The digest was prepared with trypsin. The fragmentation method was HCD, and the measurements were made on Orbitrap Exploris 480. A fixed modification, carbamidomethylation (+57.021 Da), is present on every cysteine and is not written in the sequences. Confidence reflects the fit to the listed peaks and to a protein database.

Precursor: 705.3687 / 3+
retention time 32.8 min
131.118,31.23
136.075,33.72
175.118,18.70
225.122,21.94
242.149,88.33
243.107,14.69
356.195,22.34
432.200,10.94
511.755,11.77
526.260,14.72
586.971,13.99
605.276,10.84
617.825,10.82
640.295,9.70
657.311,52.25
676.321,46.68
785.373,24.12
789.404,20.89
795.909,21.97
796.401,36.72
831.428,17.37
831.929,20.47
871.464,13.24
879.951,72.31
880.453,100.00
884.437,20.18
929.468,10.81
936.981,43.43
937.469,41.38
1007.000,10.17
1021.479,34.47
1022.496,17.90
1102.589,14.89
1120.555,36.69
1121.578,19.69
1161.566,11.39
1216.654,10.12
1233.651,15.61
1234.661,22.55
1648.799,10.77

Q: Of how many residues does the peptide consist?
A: The peptide is 20 residues long.

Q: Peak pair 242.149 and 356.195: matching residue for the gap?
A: Here the gap is 114.046, a match for asparagine (N) with its residue mass of 114.043.

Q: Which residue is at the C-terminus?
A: It is arginine (R).

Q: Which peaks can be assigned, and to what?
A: y(1) +R at 175.118, y(3) +PC at 432.200, y(6) +PGA at 657.311, y(7) +Q at 785.373, y(8) +V at 884.437, y(10) +VH at 1120.555, y(11) +I at 1233.651, y(15)++ at 795.909, y(16)++ +A at 831.428, y(17)++ +P at 879.951, y(17)+++ at 586.971, y(18)++ +N at 936.981, b(2) +IQ at 242.149, b(3) +N at 356.195, y(6)-NH3 at 640.295, b(2)-NH3 at 225.122, QN internal at 243.107, PAGSNV internal at 526.260, y(16)++ M+1 at 831.929, y(17)++ M+1 at 880.453, y(11) M+1 at 1234.661

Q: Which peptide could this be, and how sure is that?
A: IQNPAGSNVIVHVQPGAPCR
Certainty: very high, 99%